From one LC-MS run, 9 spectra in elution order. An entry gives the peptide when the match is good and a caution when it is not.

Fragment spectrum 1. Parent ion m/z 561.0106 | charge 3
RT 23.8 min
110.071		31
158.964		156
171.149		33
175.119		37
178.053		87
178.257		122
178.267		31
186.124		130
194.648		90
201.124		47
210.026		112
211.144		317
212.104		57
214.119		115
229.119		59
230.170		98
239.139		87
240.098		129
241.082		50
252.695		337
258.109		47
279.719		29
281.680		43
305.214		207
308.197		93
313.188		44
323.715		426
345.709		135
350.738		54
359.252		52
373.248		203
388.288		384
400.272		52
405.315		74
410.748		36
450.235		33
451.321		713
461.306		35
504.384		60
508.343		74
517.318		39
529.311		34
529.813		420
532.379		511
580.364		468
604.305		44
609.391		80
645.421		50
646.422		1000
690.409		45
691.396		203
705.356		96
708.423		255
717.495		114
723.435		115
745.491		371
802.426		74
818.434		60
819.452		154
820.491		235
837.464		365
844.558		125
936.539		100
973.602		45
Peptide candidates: {"K(tmtpro)VNVVEQEK(tmtpro)": "95%"}
Explained intensity: 62%; Backbone bonds with an ion: 7 of 8; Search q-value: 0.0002
Ion assignments:
ion	m/z
y1	451.321
y2	580.364
y3	708.423
y4	837.464
y5	936.539
b2	532.379
b3	646.422
b3++	323.715
b4	745.491
b4++	373.248
b5	844.558
b6	973.602
y2-H2O++	281.680
y3-H2O	690.409
y3-NH3	691.396
y3-H2O++	345.709
y4-H2O	819.452
a1	405.315
a2	504.384
a4	717.495
internal VN-CO	186.124
internal VE-CO	201.124
internal VN	214.119
internal VE	229.119
internal EQ-H2O	240.098
internal EQ	258.109
internal VNV	313.188
whole tag	305.214

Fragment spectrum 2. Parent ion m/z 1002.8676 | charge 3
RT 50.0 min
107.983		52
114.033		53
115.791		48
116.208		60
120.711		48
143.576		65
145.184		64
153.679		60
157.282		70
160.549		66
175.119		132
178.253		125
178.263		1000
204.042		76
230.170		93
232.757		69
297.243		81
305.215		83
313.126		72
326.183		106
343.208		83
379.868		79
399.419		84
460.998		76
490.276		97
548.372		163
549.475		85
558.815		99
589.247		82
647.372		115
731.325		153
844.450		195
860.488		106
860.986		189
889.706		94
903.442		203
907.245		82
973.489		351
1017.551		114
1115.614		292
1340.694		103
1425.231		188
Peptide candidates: {"(tmtpro)-RAAATQPDGK(tmtpro)DTPDEPWAFPAR via the M+1 peak": "90%"}
Explained intensity: 30%; Backbone bonds with an ion: 7 of 21; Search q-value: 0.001
Ion assignments:
ion	m/z
y1	175.119
y3	343.208
y4	490.276
y7	844.450
y8	973.489
b8	1115.614
b11++	860.488
y3-NH3	326.183
whole tag	305.215
b11++ isotope	860.986

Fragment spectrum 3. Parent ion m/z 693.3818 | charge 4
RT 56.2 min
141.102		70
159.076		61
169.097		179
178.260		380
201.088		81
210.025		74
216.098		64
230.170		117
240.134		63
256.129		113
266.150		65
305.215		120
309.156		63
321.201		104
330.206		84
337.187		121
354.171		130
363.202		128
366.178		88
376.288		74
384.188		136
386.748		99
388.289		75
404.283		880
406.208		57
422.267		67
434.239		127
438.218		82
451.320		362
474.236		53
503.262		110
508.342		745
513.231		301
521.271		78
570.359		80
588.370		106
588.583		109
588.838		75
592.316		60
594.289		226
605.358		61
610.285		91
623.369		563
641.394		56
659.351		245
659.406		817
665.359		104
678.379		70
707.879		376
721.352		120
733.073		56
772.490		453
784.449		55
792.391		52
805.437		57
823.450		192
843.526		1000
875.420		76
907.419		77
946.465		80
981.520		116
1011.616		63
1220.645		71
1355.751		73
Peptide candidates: {"(tmtpro)-VPSALAPASQEPPPAASAEADGK(tmtpro) via the M+1 peak": "99%"}
Explained intensity: 75%; Backbone bonds with an ion: 14 of 22; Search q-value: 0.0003
Ion assignments:
ion	m/z
y1	451.320
y2	508.342
y3	623.369
y5	823.450
y7	981.520
y10	1220.645
y11++	659.351
y12++	707.879
b1	404.283
b3	588.370
b4	659.406
b5	772.490
b6	843.526
b8	1011.616
b11	1355.751
y3-H2O	605.358
y5-H2O	805.437
b3-H2O	570.359
b4-H2O	641.394
a1	376.288
internal AP-CO	141.102
internal SA	159.076
internal AP	169.097
internal AE	201.088
internal SQ	216.098
internal APA	240.134
internal PSA	256.129
internal PPA	266.150
internal PPAA	337.187
internal PPPA	363.202
internal PASQ	384.188
internal PPPAA	434.239
internal PASQE	513.231
internal PPPAAS	521.271
internal PASQEP	610.285
whole tag	305.215

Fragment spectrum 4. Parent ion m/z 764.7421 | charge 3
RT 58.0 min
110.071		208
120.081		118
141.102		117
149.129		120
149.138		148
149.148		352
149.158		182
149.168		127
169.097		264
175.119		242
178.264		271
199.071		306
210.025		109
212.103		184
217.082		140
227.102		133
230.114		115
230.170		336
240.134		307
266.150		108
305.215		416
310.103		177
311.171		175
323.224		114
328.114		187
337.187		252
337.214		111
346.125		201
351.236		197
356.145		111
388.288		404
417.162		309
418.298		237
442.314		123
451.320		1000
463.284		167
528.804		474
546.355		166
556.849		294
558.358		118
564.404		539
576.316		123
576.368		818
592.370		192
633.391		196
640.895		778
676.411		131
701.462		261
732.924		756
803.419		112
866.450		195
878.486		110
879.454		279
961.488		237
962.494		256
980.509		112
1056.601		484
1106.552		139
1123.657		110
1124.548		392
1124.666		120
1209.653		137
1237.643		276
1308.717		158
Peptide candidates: {"(tmtpro)-ASLPPSSSAEVSAIQC(cam)NIR via the M+1 peak": "75%"}
Ion assignments:
ion	m/z
y1	175.119
y6	803.419
y8	961.488
b2	463.284
b3	576.368
b3-H2O	558.358
whole tag	305.215
y8 isotope	962.494

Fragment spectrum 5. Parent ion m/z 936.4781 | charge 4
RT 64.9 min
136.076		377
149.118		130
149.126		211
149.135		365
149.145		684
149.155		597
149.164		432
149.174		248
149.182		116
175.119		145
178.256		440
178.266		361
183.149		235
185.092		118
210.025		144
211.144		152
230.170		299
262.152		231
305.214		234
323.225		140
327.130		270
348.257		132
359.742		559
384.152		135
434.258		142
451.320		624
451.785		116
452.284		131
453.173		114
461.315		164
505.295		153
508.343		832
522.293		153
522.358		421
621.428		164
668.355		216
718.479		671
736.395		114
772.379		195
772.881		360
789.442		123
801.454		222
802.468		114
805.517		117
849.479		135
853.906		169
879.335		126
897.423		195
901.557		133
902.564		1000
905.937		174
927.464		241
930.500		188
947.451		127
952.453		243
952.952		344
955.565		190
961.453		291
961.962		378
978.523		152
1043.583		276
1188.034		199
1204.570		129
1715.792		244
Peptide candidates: {"(tmtpro)-RPQDELPC(cam)NEYSQPGGDGSYVSVPSPLGK(tmtpro) via the M+1 peak": "98%"}
Explained intensity: 54%; Backbone bonds with an ion: 14 of 28; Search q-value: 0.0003
Ion assignments:
ion	m/z
y1	451.320
y2	508.343
y3	621.428
y4	718.479
y4++	359.742
y5	805.517
y6	902.564
y6++	451.785
b1	461.315
b4	801.454
b5	930.500
b6	1043.583
b6++	522.293
b10++	772.379
b11++	853.906
b12++	897.423
b13++	961.453
b13-H2O++	952.453
b13-NH3++	952.952
b19-NH3++	1188.034
internal LP-CO	183.149
internal PS	185.092
internal LP	211.144
internal PGGD	327.130
internal PGGDG	384.152
Y immonium	136.076
whole tag	305.214
y6++ isotope	452.284
b10++ isotope	772.881
b13++ isotope	961.962

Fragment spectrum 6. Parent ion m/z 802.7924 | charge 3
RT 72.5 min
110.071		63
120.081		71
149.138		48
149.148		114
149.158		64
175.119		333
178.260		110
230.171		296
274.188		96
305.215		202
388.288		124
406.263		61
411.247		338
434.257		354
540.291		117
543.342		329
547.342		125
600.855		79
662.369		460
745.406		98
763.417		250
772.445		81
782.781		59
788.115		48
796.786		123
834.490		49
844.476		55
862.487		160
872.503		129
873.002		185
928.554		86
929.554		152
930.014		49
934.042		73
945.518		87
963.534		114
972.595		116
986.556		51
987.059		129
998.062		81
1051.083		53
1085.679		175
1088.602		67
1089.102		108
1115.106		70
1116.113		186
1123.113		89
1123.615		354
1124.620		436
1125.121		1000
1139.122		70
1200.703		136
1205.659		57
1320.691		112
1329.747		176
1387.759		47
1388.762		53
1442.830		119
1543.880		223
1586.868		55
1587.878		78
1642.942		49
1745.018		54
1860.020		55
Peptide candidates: {"(tmtpro)-ELDTVTLEDIK(tmtpro)EHVR via the M+1 peak": "99%"}
Explained intensity: 57%; Backbone bonds with an ion: 14 of 14; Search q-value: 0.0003
Ion assignments:
ion	m/z
y1	175.119
y2	274.188
y3	411.247
y4	540.291
y5	972.595
y6	1085.679
y6++	543.342
y7	1200.703
y7++	600.855
y8	1329.747
y9	1442.830
y10	1543.880
y10++	772.445
y11	1642.942
y12++	872.503
y13++	930.014
y14++	986.556
b1	434.257
b2	547.342
b3	662.369
b4	763.417
b5	862.487
b6	963.534
b8	1205.659
b9	1320.691
b12++	998.062
b4-H2O	745.406
b5-H2O	844.476
b6-H2O	945.518
a1	406.263
a5	834.490
prec-NH3+++	796.786
H immonium	110.071
whole tag	305.215
y12++ isotope	873.002
y14++ isotope	987.059

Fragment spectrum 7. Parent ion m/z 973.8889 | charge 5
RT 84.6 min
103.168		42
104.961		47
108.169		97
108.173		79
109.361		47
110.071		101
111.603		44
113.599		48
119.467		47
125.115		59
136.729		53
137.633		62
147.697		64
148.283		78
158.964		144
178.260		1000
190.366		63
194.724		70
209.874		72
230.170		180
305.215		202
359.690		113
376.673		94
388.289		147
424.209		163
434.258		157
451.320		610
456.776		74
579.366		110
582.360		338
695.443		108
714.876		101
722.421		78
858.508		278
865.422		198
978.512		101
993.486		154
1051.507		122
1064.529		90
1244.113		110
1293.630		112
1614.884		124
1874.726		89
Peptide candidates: {"(tmtpro)-ESNTELAEDC(cam)EIK(tmtpro)HLGQSLDC(cam)NANVYMRPWENK(tmtpro) via the M+2 peak": "85%"}
Explained intensity: 29%; Backbone bonds with an ion: 7 of 32
Ion assignments:
ion	m/z
y1	451.320
y13++	993.486
b1	434.258
b5	865.422
b6	978.512
b13++	1064.529
b22+++	1051.507
H immonium	110.071
whole tag	305.215

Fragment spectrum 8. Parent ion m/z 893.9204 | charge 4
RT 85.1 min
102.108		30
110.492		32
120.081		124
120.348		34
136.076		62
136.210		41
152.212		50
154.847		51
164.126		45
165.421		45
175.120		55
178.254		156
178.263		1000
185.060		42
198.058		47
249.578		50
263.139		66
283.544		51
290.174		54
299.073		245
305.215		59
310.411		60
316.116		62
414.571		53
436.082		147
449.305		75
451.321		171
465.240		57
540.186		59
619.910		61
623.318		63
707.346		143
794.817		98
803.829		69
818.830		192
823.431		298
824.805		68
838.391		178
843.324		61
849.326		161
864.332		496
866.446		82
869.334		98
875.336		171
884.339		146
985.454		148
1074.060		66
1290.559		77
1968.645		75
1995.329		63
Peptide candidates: {"(tmtpro)-C(cam)NQMFTEGEEM(ox)YLQGSTVWHPDC(cam)K(tmtpro) via the M+1 peak": "80%"}
Ion assignments:
ion	m/z
y1	451.321
y4	823.431
y7++	623.318
y12++	866.446
b1	465.240
b3	707.346
b4	838.391
b5	985.454
internal EGE	316.116
F immonium	120.081
Y immonium	136.076
whole tag	305.215

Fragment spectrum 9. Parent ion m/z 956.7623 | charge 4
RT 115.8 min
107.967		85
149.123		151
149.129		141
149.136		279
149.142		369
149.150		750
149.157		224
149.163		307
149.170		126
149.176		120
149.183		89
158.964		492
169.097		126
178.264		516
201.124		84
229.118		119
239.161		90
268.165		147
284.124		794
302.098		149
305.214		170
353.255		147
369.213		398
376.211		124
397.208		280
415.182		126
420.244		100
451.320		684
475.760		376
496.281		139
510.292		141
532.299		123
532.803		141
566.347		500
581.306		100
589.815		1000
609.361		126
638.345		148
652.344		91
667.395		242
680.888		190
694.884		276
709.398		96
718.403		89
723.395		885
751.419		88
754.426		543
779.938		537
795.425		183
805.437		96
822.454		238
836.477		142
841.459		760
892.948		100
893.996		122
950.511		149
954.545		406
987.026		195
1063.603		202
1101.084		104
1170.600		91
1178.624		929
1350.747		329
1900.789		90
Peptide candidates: {"(tmtpro)-GH(ox)HVAQLDPLGILDADLDSSVPADIISSTDK(tmtpro)": "35%", "(tmtpro)-GHH(ox)VAQLDPLGILDADLDSSVPADIISSTDK(tmtpro)": "35%"}
Ion assignments, taking the likeliest candidate:
ion	m/z
y1	451.320
y2	566.347
y3	667.395
y4	754.426
y5	841.459
y6	954.545
y10	1350.747
b3	652.344
b4	751.419
b4++	376.211
b5	822.454
b6	950.511
b6++	475.760
b7	1063.603
b7++	532.299
b8	1178.624
b8++	589.815
b9++	638.345
b10++	694.884
b11++	723.395
b12++	779.938
b13++	836.477
b14++	893.996
b16++	987.026
b18++	1101.084
b8-NH3++	581.306
internal PA	169.097
internal IS	201.124
internal LD	229.118
internal PLG	268.165
internal PAD	284.124
internal DAD	302.098
internal PADI	397.208
internal LDAD	415.182
internal PADII	510.292
internal PLGILD	609.361
whole tag	305.214
b7++ isotope	532.803

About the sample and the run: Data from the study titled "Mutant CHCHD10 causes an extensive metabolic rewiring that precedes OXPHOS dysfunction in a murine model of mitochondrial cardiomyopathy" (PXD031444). Sample organism: Mus musculus. Conditions of this sample: material: heart. Proteins were subjected to digestion with trypsin. Fragmentation by HCD; spectra measured on Orbitrap Fusion Lumos.